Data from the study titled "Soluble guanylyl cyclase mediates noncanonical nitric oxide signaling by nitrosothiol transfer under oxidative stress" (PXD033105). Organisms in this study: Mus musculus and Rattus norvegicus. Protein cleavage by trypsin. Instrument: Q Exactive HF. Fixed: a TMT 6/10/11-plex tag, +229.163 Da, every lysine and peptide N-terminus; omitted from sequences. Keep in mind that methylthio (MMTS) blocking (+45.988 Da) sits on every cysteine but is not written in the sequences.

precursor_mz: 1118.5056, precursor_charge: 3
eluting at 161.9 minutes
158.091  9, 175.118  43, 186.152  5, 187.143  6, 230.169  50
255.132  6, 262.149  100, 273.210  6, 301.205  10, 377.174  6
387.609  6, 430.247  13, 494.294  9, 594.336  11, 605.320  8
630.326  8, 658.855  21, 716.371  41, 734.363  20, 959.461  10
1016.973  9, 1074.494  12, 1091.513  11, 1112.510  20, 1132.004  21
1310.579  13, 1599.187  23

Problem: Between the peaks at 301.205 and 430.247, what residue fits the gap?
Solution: Subtraction gives 129.042, which matches the residue mass of glutamate (E) (129.043).

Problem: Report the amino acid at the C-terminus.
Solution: The residue is arginine (R).

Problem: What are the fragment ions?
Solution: 175.12: y1, 605.32: y5, 734.36: y6, 1091.51: y9, 301.21: b1, 430.25: b2, 630.33: b4, 494.29: b5++, 594.34: b7++, 658.86: b8++, 716.37: b9++, 959.46: b13++, 1016.97: b14++, 1074.49: b15++, 1132.00: b16++, 1310.58: b19++, 158.09: y1-NH3, 273.21: a1, 1112.51: precursor-H2O+++, 230.17: intact tag

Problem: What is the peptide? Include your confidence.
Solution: AEAEKAEEDLEEDDDDELDETLSER, very high, 99%

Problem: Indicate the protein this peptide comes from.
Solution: Mitochondrial import receptor subunit TOM22 homolog (Tomm22, Q75Q41, Rattus norvegicus), residues 23 to 47.

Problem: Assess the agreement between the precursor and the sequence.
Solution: The m/z calculates to 1118.5142, so the error is -7.7 ppm.

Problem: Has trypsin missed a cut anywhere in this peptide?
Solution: After K5; 1 in total.

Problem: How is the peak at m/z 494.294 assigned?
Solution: m/z 494.294 represents b5++, namely the first 5 residues (AEAEK), charge 2+.